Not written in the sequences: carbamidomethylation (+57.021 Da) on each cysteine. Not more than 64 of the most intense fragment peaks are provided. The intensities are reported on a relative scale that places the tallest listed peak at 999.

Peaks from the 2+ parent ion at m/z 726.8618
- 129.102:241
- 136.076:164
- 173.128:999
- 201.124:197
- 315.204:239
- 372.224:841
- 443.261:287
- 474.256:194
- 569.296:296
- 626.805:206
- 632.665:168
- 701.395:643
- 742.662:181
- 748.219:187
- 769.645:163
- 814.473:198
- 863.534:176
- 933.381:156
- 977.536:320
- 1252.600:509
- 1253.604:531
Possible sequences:
  TVDCYIARPTEK (prob. 0.99)
PTMs: only the fixed ones
Chemical formula: C62H101N17O21S
Error: +0.8 ppm
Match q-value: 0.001
Measured neutral mass: 1451.709 Da
Termini: one end was not made by the enzyme
Residues whose order the peaks leave open: T1-V2, A7-R8, P9-K12
Peak annotations:
- 129.102:241 = y1-H2O
- 136.076:164 = imm. Y
- 173.128:999 = a2
- 201.124:197 = b2
- 315.204:239 = unassigned
- 372.224:841 = unassigned
- 443.261:287 = unassigned
- 474.256:194 = y4
- 569.296:296 = y9++
- 626.805:206 = y10++
- 632.665:168 = unassigned
- 701.395:643 = y6
- 742.662:181 = unassigned
- 748.219:187 = unassigned
- 769.645:163 = unassigned
- 814.473:198 = y7
- 863.534:176 = unassigned
- 933.381:156 = unassigned
- 977.536:320 = y8
- 1252.600:509 = y10
- 1253.604:531 = y10 isotope

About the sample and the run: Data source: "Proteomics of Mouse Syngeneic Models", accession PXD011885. Organism: Mus musculus. Recorded for this sample: strain: 4T1; tumor type: breast cancer; extract: membrane-enriched fraction. Peptides were generated by digestion with trypsin. The instrument in this experiment was Q Exactive; ions were fragmented by HCD.